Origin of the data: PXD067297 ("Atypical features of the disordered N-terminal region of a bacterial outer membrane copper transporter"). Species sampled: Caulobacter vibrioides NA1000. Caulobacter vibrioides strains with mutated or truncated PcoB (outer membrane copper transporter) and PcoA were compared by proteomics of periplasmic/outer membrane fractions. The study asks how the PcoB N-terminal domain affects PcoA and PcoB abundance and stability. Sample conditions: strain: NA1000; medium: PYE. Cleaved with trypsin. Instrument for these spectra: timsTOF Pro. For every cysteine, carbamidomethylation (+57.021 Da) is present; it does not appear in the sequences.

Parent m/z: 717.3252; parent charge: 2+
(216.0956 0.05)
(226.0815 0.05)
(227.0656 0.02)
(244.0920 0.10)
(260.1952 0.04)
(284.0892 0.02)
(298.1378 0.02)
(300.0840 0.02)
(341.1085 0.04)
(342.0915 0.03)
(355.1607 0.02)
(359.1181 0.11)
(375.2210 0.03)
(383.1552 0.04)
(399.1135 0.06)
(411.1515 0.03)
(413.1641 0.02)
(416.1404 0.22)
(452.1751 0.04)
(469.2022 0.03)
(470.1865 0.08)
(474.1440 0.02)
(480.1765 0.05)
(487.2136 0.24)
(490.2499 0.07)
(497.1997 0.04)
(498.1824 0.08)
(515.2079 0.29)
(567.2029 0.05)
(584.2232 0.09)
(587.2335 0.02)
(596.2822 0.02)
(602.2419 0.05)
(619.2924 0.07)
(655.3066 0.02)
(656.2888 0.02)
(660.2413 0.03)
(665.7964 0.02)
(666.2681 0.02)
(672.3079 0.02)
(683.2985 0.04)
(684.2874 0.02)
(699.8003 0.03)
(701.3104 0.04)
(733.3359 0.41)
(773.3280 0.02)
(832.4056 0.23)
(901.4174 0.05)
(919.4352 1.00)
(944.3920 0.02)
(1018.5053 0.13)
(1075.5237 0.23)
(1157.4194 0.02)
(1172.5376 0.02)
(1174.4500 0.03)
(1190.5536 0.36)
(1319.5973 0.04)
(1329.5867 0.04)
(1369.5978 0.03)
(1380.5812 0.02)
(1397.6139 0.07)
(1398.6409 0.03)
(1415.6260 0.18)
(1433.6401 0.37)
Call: NEDGVSVNEDDLK - firm
Mods: none
Elemental formula: C57H92N16O27
Theoretical neutral mass: 1432.6318 Da
Precursor error: +2.8 ppm
Intensity explained: 83%
Bonds covered: 11 of 12
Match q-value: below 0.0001
Protein: Aconitate hydratase (acnA, A0A0H3CE29)
Fragment assignments:
* 919.44 = y8
* 733.34 = y6
* 1433.64 = precursor
* 1190.55 = y11
* 515.21 = b5
* 487.21 = a5
* 832.41 = y7
* 1075.52 = y10
* 416.14 = b4
* 1018.51 = y9
* 359.12 = b3
* 244.09 = b2
* 584.22 = b6-H2O
* 498.18 = b5-NH3
* 619.29 = y5
* 490.25 = y4
* 399.11 = b4-NH3
* 602.24 = b6
* 901.42 = y8-H2O
* 226.08 = b2-H2O
* 216.10 = a2
* 341.11 = b3-H2O
* 1319.60 = y12
* 260.20 = y2
* 701.31 = b7
* 683.30 = b7-H2O
* 497.20 = b5-H2O
* 1174.45 = b11
* 342.09 = b3-NH3
* 375.22 = y3
* 227.07 = b2-NH3
* 1172.54 = y11-H2O
* 1157.42 = b11-NH3
* 684.29 = b7-NH3
* 944.39 = b9
* 474.14 = internal NEDD